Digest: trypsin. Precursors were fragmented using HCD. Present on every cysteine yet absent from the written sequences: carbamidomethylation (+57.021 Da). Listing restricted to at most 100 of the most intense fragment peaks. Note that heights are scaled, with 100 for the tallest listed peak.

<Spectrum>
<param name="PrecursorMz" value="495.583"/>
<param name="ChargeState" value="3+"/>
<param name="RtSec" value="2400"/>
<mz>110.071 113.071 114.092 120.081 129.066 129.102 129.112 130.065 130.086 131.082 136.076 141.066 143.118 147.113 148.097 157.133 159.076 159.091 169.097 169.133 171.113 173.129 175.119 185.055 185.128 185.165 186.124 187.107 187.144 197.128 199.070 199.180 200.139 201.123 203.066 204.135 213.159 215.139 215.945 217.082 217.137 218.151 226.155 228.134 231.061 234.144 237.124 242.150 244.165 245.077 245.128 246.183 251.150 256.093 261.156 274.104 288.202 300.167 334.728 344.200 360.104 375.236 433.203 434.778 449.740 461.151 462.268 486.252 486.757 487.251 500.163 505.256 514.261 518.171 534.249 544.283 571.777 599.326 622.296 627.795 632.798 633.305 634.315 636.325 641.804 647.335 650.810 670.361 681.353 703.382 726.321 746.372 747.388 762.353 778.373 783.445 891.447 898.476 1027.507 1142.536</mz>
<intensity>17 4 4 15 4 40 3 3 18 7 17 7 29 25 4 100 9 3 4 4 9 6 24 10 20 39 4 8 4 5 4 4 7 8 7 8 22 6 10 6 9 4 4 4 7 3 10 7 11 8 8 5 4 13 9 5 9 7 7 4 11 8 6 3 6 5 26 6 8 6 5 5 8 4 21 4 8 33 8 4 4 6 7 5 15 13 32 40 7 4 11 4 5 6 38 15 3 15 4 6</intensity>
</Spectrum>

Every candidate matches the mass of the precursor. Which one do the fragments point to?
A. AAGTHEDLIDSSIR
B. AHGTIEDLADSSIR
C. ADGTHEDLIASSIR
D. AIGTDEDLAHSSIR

D, sequence AIGTDEDLAHSSIR. In terms of matched b and y ions, the counts are 4 for A, 4 for B, 4 for C and 18 for D.

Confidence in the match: 99%
Peak labels: 175.119: y1 | 288.202: y2 | 375.236: y3 | 462.268: y4 | 599.326: y5 | 300.167: y5 2+ | 670.361: y6 | 783.445: y7 | 898.476: y8 | 449.740: y8 2+ | 1027.507: y9 | 514.261: y9 2+ | 1142.536: y10 | 571.777: y10 2+ | 622.296: y11 2+ | 650.810: y12 2+ | 185.128: b2 | 242.150: b3 | 505.256: y9-H2O 2+ | 641.804: y12-H2O 2+ | 157.133: a2 | 256.093: internal-GTD-H2O | 274.104: internal-GTD | 360.104: internal-DED | 461.151: internal-TDED | 110.071: imm(H) | 129.112: imm(R)